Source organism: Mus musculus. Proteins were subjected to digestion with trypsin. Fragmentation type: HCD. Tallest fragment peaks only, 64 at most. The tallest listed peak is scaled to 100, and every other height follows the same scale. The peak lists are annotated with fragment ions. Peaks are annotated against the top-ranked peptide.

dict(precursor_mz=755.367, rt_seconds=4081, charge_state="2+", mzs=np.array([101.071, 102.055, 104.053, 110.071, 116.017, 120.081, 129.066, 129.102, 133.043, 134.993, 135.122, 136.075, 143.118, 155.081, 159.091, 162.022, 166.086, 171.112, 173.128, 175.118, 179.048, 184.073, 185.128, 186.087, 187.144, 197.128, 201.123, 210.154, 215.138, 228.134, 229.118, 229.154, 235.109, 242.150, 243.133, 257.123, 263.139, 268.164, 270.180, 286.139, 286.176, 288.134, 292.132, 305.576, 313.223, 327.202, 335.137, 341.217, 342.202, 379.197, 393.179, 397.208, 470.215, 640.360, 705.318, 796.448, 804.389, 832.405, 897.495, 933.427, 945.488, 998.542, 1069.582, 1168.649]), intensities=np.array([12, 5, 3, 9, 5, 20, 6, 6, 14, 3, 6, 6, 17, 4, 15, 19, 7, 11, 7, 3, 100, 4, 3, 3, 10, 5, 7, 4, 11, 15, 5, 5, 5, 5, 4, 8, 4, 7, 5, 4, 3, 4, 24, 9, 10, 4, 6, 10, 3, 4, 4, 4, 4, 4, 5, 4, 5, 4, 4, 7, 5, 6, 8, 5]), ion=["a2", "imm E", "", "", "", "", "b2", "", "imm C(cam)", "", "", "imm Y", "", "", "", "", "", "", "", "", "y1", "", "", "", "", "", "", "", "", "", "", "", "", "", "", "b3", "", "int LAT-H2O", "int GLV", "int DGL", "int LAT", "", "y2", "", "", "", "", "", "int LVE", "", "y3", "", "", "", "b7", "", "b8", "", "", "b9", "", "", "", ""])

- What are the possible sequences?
  AGQYDGLVELATIC[Carbamidomethyl] [99%]

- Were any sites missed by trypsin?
  Zero.

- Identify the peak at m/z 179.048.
  The annotation at m/z 179.048 is y1, which stands for the last residue (C), charge 1+.

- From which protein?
  Sarcoplasmic/endoplasmic reticulum calcium ATPase 1 (Atp2a1, Q8R429), residues 404 to 417.

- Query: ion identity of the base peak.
  That peak, m/z 179.048, is y1: the last residue (C), charge 1+.